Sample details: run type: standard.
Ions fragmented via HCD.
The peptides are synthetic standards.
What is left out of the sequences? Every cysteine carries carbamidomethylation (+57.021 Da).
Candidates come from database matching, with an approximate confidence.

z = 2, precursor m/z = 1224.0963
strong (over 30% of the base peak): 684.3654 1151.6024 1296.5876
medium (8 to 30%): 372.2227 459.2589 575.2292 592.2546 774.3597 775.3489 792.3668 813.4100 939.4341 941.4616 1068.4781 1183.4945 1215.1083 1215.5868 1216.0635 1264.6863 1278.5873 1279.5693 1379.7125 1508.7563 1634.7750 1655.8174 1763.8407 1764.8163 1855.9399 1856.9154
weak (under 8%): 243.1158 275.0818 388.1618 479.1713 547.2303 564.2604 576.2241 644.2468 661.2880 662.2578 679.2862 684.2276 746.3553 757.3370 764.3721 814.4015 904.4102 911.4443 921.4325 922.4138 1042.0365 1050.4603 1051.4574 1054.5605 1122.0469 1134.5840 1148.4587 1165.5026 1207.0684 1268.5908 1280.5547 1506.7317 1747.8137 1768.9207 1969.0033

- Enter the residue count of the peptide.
  Residues: 21.

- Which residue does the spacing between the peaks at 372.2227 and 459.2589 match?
  Observed 87.0362, residue mass 87.0320, matched to serine (S).

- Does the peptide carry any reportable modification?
  Modifications to report: none.

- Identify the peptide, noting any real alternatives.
  GFCNISLFEDLPLQEPQSPQK [0.99]

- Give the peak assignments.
  1151.6024 (y10) | 684.3654 (y6) | 1296.5876 (b11) | 1655.8174 (y14) | 1215.5868 (precursor-NH3 2+) | 1508.7563 (y13) | 813.4100 (y7) | 592.2546 (b5) | 1855.9399 (y16) | 372.2227 (y3) | 1379.7125 (y12) | 1264.6863 (y11) | 939.4341 (b8) | 1763.8407 (b15) | 792.3668 (b7) | 774.3597 (b7-H2O) | 1215.1083 (precursor-H2O 2+) | 1279.5693 (b11-NH3) | 1183.4945 (b10) | 575.2292 (b5-NH3) | 1278.5873 (b11-H2O) | 775.3489 (b7-NH3) | 1068.4781 (b9) | 941.4616 (y8) | 1634.7750 (b14) | 459.2589 (y4) | 564.2604 (a5) | 1768.9207 (y15) | 679.2862 (b6) | 922.4138 (b8-NH3) | 1051.4574 (b9-NH3) | 1506.7317 (b13) | 921.4325 (b8-H2O) | 1122.0469 (y19 2+) | 662.2578 (b6-NH3) | 388.1618 (CNI internal) | 1165.5026 (b10-H2O) | 1054.5605 (y9) | 479.1713 (b4) | 1050.4603 (b9-H2O) | 764.3721 (a7) | 1268.5908 (a11) | 1042.0365 (y18 2+) | 275.0818 (CN internal) | 746.3553 (y13-NH3 2+) | 911.4443 (a8) | 1134.5840 (y10-NH3) | 1969.0033 (y17)

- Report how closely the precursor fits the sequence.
  The calculated m/z equals 1224.0992; accordingly, the error equals -2.4 ppm.